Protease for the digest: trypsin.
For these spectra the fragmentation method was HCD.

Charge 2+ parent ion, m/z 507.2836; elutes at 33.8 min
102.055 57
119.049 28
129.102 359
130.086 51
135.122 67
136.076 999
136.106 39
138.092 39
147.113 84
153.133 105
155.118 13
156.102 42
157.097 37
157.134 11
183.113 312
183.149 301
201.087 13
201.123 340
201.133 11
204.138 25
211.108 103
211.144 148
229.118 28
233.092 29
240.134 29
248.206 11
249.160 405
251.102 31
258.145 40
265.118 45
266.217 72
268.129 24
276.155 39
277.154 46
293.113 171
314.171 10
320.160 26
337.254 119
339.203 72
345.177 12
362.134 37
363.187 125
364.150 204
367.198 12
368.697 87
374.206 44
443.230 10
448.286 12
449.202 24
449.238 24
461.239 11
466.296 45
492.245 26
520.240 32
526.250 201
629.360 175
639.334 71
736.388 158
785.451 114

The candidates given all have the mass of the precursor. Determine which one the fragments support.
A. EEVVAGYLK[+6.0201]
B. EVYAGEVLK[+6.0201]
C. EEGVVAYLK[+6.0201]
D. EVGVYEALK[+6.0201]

EVGVYEALK[+6.0201], listed as D.

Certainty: secure, 99%
Marked peaks: a1 102.055, y1-H2O 135.122, immonium Y 136.076, y1-NH3 136.106, y1 153.133, a2 201.123, b2-H2O 211.108, b2 229.118, y2-H2O 248.206, a3 258.145, y2 266.217, b3-H2O 268.129, internal EAL 314.171, internal GVY 320.160, y3 337.254, internal YEA 364.150, b4-H2O 367.198, y4-H2O 448.286, internal GVYE 449.202, y4 466.296, y5 629.360, y7 785.451